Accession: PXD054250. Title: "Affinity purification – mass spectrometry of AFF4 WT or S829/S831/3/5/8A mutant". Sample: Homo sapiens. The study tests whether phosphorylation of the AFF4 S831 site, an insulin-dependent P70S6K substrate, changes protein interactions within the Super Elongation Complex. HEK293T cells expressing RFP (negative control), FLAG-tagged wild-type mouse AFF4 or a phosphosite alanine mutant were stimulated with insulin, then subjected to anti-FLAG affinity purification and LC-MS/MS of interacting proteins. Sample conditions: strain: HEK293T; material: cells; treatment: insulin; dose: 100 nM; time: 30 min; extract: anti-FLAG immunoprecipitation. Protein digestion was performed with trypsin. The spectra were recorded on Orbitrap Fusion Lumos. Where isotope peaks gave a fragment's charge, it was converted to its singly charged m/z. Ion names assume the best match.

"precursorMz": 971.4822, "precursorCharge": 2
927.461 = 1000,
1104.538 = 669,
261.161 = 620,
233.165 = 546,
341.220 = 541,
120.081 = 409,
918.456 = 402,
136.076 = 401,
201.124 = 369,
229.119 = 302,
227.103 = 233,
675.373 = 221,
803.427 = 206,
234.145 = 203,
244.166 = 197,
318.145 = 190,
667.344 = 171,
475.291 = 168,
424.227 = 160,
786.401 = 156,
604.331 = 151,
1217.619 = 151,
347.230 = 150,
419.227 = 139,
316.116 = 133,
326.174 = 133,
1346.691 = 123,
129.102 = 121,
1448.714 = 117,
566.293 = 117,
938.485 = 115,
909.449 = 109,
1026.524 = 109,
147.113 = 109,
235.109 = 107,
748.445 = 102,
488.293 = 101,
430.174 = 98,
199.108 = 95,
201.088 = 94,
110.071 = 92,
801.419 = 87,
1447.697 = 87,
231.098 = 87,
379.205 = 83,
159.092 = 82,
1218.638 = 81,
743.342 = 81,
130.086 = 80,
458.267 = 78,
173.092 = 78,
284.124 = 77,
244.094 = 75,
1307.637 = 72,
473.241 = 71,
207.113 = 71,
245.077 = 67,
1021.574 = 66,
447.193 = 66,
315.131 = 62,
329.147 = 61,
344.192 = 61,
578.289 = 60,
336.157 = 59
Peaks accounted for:
147.113: y1 +K
234.145: y2 +S
347.230: y3 +L
475.291: y4 +Q
604.331: y5 +E
675.373: y6 +A
803.427: y7 +Q
918.456: y8 +D
1104.538: y9 +W
1217.619: y10 +I
1447.697: y12 +TE
261.161: b2 +FL
424.227: b3 +Y
129.102: y1-H2O
130.086: y1-NH3
458.267: y4-NH3
786.401: y7-NH3
233.165: a2
173.092: int AT
201.088: int AE
201.124: int LS
207.113: int YA-CO
231.098: int TE
235.109: int YA
244.094: int DQ
315.131: int DQA
318.145: int YAT-H2O
329.147: int QAE
336.157: int YAT
430.174: int WDQ
120.081: immonium F
136.076: immonium Y
159.092: immonium W
Hits:
1. FLYATEIWDQAEQLSK (prob. 0.99)
Modified residues: none; Calculated monoisotopic mass: 1940.9520 Da; Precursor error: -1.1 ppm; Bond coverage: 13 of 15; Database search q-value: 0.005; Protein: AF4/FMR2 family member 4 (AFF4, Q9UHB7); Residues: 1103-1118; Taxon: Homo sapiens; Measured neutral mass: 1940.950 Da; Residues the ladder does not order: F1-L2, T5-E6